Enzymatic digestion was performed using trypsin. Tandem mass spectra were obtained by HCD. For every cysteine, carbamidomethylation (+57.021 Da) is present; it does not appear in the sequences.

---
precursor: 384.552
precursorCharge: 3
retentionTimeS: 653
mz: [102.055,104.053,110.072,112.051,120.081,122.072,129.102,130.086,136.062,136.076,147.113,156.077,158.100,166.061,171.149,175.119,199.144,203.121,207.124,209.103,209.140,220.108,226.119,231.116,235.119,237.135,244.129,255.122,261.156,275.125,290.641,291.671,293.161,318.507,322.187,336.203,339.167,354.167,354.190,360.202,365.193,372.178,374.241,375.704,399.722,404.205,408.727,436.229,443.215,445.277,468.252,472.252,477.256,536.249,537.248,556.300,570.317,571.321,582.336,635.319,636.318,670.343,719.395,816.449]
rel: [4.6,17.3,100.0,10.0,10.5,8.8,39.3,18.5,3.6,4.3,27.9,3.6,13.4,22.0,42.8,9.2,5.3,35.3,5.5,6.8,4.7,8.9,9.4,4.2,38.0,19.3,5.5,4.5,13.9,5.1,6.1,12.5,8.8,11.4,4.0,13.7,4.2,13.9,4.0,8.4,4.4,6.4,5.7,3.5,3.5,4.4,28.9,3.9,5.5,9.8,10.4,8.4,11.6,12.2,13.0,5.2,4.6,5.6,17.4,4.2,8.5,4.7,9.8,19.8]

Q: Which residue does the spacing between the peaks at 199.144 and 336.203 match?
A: The residue matching the gap of 137.059 is histidine (H), residue mass 137.059.

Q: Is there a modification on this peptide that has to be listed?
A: No, nothing to report.

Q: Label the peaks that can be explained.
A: [(110.072, "H immonium"), (129.102, "y1-H2O"), (130.086, "y1-NH3"), (147.113, "y1"), (171.149, "a2"), (199.144, "b2"), (207.124, "int(HP-CO)"), (209.103, "int(HA)"), (209.140, "int(VH-CO)"), (235.119, "int(HP)"), (237.135, "int(VH)"), (244.129, "y2-NH3"), (261.156, "y2"), (275.125, "int(HH)"), (291.671, "y5^2"), (318.507, "y8^3"), (322.187, "int(HAL)"), (336.203, "b3"), (354.190, "b6^2"), (360.202, "y6^2"), (372.178, "int(HPH)"), (374.241, "y3"), (408.727, "y7^2"), (436.229, "int(HALN)"), (443.215, "int(PHHA)"), (445.277, "y4"), (477.256, "y8^2"), (556.300, "int(PHHAL)"), (570.317, "b5"), (582.336, "y5"), (670.343, "int(PHHALN)"), (719.395, "y6"), (816.449, "y7")]

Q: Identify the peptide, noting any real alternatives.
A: VVHPHHALNK [99%]